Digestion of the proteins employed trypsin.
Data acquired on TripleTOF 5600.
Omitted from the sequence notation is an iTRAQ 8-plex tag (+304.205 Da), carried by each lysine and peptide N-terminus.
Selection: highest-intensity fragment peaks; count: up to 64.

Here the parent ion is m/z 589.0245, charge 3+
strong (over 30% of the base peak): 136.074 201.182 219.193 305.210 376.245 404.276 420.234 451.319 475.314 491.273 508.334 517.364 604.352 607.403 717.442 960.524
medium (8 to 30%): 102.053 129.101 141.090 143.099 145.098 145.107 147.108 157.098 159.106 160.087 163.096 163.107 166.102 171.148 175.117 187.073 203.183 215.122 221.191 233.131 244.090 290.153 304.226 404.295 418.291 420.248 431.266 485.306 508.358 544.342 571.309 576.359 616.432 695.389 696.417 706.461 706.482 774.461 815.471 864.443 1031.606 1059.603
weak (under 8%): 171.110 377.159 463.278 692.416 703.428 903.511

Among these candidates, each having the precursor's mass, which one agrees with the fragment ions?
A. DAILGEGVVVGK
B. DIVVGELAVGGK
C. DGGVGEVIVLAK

Option A: DAILGEGVVVGK. The counts of b and y ions that match are 12 for A, 3 for B and 2 for C.

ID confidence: 0.99
Fragment matches: {"451.319": "y1", "508.334": "y2", "607.403": "y3", "706.482": "y4", "420.234": "b1", "491.273": "b2", "604.352": "b3", "717.442": "b4", "774.461": "b5", "903.511": "b6", "960.524": "b7", "1059.603": "b8", "1031.606": "y8-NH3", "463.278": "a2", "576.359": "a3", "244.090": "internal GEG", "305.210": "whole tag"}